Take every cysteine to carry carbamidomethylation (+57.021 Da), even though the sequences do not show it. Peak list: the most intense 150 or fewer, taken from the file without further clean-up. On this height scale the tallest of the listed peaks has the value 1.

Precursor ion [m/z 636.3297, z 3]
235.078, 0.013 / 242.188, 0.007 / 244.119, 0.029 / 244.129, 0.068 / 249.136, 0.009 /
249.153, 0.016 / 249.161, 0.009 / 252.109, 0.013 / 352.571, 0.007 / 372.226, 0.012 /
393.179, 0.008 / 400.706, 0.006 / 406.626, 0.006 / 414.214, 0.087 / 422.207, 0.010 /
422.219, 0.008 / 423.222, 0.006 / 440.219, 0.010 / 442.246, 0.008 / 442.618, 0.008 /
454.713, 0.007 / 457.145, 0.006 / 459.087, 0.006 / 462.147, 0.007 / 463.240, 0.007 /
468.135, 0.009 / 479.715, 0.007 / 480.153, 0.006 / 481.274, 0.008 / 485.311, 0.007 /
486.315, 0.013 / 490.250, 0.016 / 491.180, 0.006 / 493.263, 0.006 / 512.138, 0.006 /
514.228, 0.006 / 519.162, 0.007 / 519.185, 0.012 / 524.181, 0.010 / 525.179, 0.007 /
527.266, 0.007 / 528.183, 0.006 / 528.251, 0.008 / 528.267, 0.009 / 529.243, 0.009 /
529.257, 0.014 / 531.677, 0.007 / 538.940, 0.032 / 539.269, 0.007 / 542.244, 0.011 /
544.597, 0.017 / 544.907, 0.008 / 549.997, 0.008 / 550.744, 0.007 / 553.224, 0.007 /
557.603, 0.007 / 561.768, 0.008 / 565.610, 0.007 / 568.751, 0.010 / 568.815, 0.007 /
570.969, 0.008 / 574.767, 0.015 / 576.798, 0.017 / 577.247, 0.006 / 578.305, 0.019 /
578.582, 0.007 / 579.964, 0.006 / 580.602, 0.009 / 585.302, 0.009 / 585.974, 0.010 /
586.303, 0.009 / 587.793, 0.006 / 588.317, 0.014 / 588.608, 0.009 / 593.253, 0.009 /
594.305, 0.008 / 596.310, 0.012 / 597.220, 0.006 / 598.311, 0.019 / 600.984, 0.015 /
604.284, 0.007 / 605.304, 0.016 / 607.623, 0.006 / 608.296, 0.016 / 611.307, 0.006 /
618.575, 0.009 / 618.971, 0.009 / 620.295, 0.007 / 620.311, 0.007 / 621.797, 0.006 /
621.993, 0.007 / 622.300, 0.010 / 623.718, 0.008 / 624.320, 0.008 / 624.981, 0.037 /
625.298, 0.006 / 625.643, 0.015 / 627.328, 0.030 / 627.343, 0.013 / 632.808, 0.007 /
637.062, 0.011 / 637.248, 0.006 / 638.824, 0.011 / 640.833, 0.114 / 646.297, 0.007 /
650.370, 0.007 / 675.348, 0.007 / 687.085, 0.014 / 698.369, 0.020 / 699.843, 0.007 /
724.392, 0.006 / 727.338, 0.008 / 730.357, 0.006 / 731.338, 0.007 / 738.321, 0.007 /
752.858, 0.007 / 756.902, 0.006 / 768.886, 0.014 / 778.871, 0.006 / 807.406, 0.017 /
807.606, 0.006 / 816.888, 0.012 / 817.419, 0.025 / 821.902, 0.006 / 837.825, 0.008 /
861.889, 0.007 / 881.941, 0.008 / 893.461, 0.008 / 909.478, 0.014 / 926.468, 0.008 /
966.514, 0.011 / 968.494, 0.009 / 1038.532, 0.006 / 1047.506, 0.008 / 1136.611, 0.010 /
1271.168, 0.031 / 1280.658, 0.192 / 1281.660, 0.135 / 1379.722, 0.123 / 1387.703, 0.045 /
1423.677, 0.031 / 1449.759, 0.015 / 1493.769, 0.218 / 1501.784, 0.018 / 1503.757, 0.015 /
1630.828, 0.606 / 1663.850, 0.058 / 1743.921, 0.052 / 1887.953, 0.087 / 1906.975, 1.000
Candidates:
1. AYIHGGVGVCHRDIKPQ (0.70)
Measured neutral mass: 1905.967 Da
Peak labels:
- y2, 244.13
- y3, 372.23
- y4, 485.31
- y8²⁺, 527.27
- y9²⁺, 576.80
- y10-H2O²⁺, 596.31
- y10²⁺, 605.30
- b7, 698.37
- y16-H2O²⁺, 909.48
- b15, 1663.85
- prec, 1906.98

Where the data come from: This one is from Arabidopsis thaliana. The protease used was chymotrypsin.